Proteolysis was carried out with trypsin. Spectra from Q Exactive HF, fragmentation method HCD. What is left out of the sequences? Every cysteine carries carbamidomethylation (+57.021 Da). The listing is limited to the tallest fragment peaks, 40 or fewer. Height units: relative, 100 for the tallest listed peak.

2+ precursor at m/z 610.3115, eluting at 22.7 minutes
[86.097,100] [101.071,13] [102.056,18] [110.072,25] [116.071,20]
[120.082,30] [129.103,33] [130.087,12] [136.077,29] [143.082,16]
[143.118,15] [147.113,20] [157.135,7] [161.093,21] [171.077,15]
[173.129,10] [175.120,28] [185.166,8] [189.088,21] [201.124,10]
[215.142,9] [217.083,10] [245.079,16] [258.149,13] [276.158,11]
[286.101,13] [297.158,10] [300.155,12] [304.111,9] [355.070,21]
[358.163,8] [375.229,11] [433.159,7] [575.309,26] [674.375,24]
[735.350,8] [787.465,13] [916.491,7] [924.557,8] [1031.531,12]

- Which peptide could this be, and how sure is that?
  STDELVAEVEK - 0.99

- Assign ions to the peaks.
  immonium L/I 86.097; immonium E 102.056; y1-H2O 129.103; y1-NH3 130.087; y1 147.113; a2 161.093; b2-H2O 171.077; b2 189.088; internal TD 217.083; internal DE 245.079; y2-H2O 258.149; y2 276.158; b3-H2O 286.101; internal VAE 300.155; b3 304.111; internal DEL 358.163; y3 375.229; b4 433.159; y5 575.309; y6 674.375; y7 787.465; y8 916.491; y9 1031.531